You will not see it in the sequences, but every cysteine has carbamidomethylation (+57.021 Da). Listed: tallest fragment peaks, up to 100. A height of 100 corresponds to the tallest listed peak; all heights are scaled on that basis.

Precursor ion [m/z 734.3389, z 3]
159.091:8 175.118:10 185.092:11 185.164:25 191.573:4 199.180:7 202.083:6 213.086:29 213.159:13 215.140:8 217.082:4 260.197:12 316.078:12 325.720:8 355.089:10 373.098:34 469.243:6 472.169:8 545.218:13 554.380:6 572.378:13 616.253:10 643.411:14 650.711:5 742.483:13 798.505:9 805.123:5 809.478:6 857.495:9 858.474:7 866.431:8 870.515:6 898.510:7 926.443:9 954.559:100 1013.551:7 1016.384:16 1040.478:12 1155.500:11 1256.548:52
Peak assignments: 260.197 y2 | 572.378 y6 | 643.411 y7 | 742.483 y8 | 954.559 y10 | 316.078 b3 | 373.098 b4 | 472.169 b5 | 1016.384 b10 | 355.089 b4-H2O | 185.092 internal-PD-CO | 213.086 internal-PD
Plausible peptides:
- (+27.99)-DGDGVADKDDACPDVAGLAALK	40%
- something unlisted	60%

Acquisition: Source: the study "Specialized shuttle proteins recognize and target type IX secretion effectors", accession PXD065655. The sample was obtained from Flavobacterium johnsoniae. Sample conditions: strain: CJ1827 (streptomycin-resistant derivative of ATCC 17061); material: cell lysate; medium: Casitone Yeast Extract (CYE); extract: anti-GFP co-immunoprecipitation after DSSO cross-linking. Digested with trypsin. What were the spectra measured on? Q Exactive Plus. Fragment peaks have been charge-reduced to 1+ wherever their charge could be determined.